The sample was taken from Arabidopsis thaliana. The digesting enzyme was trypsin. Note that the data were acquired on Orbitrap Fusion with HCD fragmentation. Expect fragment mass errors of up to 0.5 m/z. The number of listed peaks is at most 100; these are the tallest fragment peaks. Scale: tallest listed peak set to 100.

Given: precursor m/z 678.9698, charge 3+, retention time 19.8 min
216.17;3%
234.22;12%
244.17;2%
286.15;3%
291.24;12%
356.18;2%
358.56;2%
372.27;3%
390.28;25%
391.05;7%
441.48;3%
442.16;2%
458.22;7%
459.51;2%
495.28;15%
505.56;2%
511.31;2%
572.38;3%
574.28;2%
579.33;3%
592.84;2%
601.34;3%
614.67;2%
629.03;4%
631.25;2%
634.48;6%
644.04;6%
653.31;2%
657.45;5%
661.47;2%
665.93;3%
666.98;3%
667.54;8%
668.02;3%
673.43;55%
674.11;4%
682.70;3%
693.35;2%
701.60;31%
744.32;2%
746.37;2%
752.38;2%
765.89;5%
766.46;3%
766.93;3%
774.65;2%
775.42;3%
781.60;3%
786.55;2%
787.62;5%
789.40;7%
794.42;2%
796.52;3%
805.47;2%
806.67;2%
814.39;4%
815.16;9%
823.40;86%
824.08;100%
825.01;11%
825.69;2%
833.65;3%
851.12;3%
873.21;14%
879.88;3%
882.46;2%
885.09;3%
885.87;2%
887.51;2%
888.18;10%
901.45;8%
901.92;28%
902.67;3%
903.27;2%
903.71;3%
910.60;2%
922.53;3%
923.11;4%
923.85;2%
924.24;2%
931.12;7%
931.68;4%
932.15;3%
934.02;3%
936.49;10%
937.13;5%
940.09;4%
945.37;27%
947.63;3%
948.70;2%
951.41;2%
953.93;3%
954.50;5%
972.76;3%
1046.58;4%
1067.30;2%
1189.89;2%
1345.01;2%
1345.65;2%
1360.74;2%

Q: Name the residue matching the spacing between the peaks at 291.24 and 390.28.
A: The two peaks differ by 99.04; this matches valine (V), residue mass 99.07.

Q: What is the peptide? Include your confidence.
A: REGDNSSSRPAEDEDVGSK
Match probability: 99%

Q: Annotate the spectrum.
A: 216.17 [y2-H2O]; 234.22 [y2]; 286.15 [b2]; 291.24 [y3]; 372.27 [y4-H2O]; 390.28 [y4]; 458.22 [b4]; 495.28 [b9^2]; 572.38 [b5]; 579.33 [b11^2]; 634.48 [y6]; 644.04 [b12^2]; 673.43 [p-H2O^3]; 701.60 [b13^2]; 746.37 [b7]; 765.89 [b14^2]; 789.40 [y15^2]; 823.40 [b15^2]; 873.21 [b16^2]; 901.45 [b17^2]; 940.09 [y18^2]; 945.37 [b18^2]; 1046.58 [y10]